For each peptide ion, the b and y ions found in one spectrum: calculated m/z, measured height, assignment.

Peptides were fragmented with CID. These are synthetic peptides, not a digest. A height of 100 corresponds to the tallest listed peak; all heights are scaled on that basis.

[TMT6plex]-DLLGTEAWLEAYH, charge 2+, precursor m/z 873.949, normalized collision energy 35
1591.821   59% b12
1428.757   63% b11
1402.700   5% y12
1357.720   44% b10
1289.616   4% y11
1228.677   34% b9
1176.532   12% y10
1119.510   3% y9
1115.593   70% b8
1018.463   3% y8
929.514   100% b7
889.420   6% y7
858.477   29% b6
818.383   11% y6
729.434   11% b5
701.854   2% y12 2+
632.304   12% y5
628.387   7% b4
571.365   20% b3
519.220   9% y4
458.281   11% b2
390.177   10% y3
345.197   11% b1
319.140   15% y2

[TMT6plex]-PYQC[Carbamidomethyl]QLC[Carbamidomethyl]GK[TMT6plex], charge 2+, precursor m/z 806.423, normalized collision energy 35
1285.623   23% y8
1236.570   20% b8
1179.549   36% b7
1122.560   46% y7
1019.518   63% b6
994.501   97% y6
906.434   73% b5
834.471   33% y5
778.376   39% b4
706.412   69% y4
643.315   4% y8 2+
618.345   79% b3
593.328   100% y3
561.784   1% y7 2+
490.286   53% b2
433.297   55% y2
376.276   28% y1
327.223   3% b1

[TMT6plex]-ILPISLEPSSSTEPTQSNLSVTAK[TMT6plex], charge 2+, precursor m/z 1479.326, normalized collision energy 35
1997.064   2% b17
1963.018   99% y17
1910.032   5% b16
1865.965   5% y16
1781.973   4% b15
1778.933   8% y15
1691.901   11% y14
1680.926   1% b14
1604.869   10% y13
1583.873   45% b13
1503.822   10% y12
1454.830   6% b12
1374.779   98% y11
1353.783   5% b11
1308.203   5% y23 2+
1277.726   3% y10
1266.751   5% b10
1251.660   7% y22 2+
1179.719   7% b9
1176.679   8% y9
1146.592   2% y20 2+
1092.687   3% b8
1048.620   19% y8
995.634   100% b7
982.013   6% y17 2+
961.588   10% y7
866.591   20% b6
847.545   9% y6
753.507   20% b5
752.414   1% y12 2+
734.461   18% y5
666.475   19% b4
647.429   8% y4
553.391   5% b3
548.361   18% y3
456.338   25% b2
447.313   2% y2

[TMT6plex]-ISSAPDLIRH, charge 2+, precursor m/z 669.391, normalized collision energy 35
1182.704   24% b9
1026.603   13% b8
995.527   28% y9
913.519   12% b7
908.495   8% y8
821.463   4% y7
800.435   100% b6
750.426   13% y6
685.408   2% b5
653.373   5% y5
591.856   99% b9 2+
588.355   23% b4
538.346   75% y4
517.318   9% b3
498.267   1% y9 2+
430.286   7% b2
425.262   2% y3
343.254   13% b1
312.178   2% y2

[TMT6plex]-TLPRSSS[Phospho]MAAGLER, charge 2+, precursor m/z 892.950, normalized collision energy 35
1610.781   45% b13
1481.739   8% b12
1454.682   11% y13
1368.654   7% b11
1341.598   47% y12
1311.633   28% b10
1244.545   13% y11
1240.596   19% b9
1169.559   7% b8
1088.444   18% y10
1038.518   8% b7
1001.412   13% y9
914.380   9% y8
871.520   73% b6
805.894   43% b13 2+
784.488   37% b5
747.382   100% y7
741.373   11% b12 2+
727.845   17% y13 2+
697.456   80% b4
684.831   4% b11 2+
671.303   27% y12 2+
656.320   9% b10 2+
622.776   35% y11 2+
620.802   8% b9 2+
616.341   38% y6
585.283   8% b8 2+
545.304   42% y5
544.726   38% y10 2+
541.355   7% b3
519.763   4% b7 2+
501.210   11% y9 2+
474.267   39% y4
457.694   8% y8 2+
444.302   48% b2
417.246   7% y3
374.195   3% y7 2+
331.218   21% b1
304.162   5% y2

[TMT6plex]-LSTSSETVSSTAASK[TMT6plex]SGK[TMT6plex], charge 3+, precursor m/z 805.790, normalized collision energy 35
1451.743   34% b13
1381.805   48% y10
1380.706   45% b12
1294.773   10% y9
1208.621   7% b10
1207.741   7% y8
1121.589   38% b9
1106.693   21% y7
1037.057   48% y17 2+
1035.656   48% y6
1034.557   21% b8
1020.547   14% b17 2+
993.541   21% y16 2+
992.036   10% b16 2+
964.619   34% y5
948.520   34% b15 2+
943.018   31% y15 2+
935.488   38% b7
899.502   24% y14 2+
877.587   17% y4
855.986   17% y13 2+
834.441   24% b6
791.464   76% y12 2+
740.940   10% y11 2+
705.398   14% b5
647.890   21% y9 2+
618.366   17% b4
553.850   14% y7 2+
531.334   10% b3
520.329   31% y3
518.332   24% y6 2+
482.813   17% y5 2+
439.297   7% y4 2+
433.297   14% y2
430.286   100% b2
376.276   24% y1
343.254   28% b1

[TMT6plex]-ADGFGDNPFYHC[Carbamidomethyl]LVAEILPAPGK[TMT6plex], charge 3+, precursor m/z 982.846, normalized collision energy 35
1723.774   1% b13
1313.600   2% b10
1223.756   3% y10
1209.094   7% b20 2+
1173.575   3% b19 2+
1150.537   2% b9
1125.049   100% b18 2+
1078.082   2% y17 2+
1068.507   58% b17 2+
1053.651   3% y8
1011.964   33% b16 2+
947.443   15% b15 2+
924.608   8% y7
911.925   22% b14 2+
906.415   2% b7
899.000   5% y14 2+
862.390   9% b13 2+
817.469   4% y13 2+
811.524   20% y6
805.848   6% b12 2+
792.373   8% b6
725.833   1% b11 2+
698.440   69% y5
601.387   3% y4
530.350   23% y3
462.808   2% y7 2+
416.234   3% b2
376.276   3% y1

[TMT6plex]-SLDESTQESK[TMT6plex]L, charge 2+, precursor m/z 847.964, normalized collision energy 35
1378.726   9% y10
1265.642   18% y9
1206.569   6% b9
1150.615   76% y8
1119.537   29% b8
1021.573   30% y7
990.494   11% b7
934.541   14% y6
862.436   6% b6
833.493   15% y5
782.417   46% b10 2+
761.388   11% b5
705.434   15% y4
674.356   26% b4
576.392   36% y3
575.811   2% y8 2+
545.313   100% b3
489.360   9% y2
430.286   10% b2
317.202   9% b1

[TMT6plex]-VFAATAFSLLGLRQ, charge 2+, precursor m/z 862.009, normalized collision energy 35
1394.779   13% y13
1247.711   5% y12
1176.674   5% y11
1137.651   3% b9
1105.636   5% y10
1024.567   3% b8
1004.589   5% y9
937.534   3% b7
933.552   5% y8
790.466   8% b6
788.974   100% b13 2+
786.483   3% y7
719.429   3% b5
699.451   5% y6
618.381   5% b4
586.367   3% y5
547.344   5% b3
476.307   5% b2
329.239   5% b1